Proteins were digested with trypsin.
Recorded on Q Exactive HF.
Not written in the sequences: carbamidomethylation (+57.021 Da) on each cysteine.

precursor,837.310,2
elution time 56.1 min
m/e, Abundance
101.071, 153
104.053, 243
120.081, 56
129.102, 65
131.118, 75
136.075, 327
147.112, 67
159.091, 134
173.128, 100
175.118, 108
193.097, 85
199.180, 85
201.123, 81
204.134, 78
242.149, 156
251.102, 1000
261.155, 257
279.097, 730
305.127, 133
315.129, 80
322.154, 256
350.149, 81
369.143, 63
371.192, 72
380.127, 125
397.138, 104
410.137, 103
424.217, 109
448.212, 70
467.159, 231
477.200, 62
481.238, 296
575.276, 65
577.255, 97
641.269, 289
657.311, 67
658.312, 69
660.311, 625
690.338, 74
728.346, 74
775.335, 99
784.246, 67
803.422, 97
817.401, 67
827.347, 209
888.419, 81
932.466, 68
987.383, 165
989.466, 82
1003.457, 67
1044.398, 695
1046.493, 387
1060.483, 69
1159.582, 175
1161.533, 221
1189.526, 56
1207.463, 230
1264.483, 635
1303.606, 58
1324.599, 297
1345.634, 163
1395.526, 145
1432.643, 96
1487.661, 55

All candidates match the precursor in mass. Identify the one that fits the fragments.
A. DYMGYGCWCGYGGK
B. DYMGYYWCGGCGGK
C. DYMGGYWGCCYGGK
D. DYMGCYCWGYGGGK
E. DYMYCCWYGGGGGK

A, peptide DYMGYGCWCGYGGK.

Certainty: almost certain, 99%
Peak identities: Imm-M = 104.05 | y1-H2O = 129.10 | Imm-Y = 136.08 | y1 = 147.11 | Imm-W = 159.09 | y2 = 204.13 | a2 = 251.10 | y3 = 261.16 | b2 = 279.10 | b3 = 410.14 | y4 = 424.22 | b4 = 467.16 | y5 = 481.24 | y6 = 641.27 | y7 = 827.35 | y8 = 987.38 | y9 = 1044.40 | y10 = 1207.46 | y11 = 1264.48 | y12 = 1395.53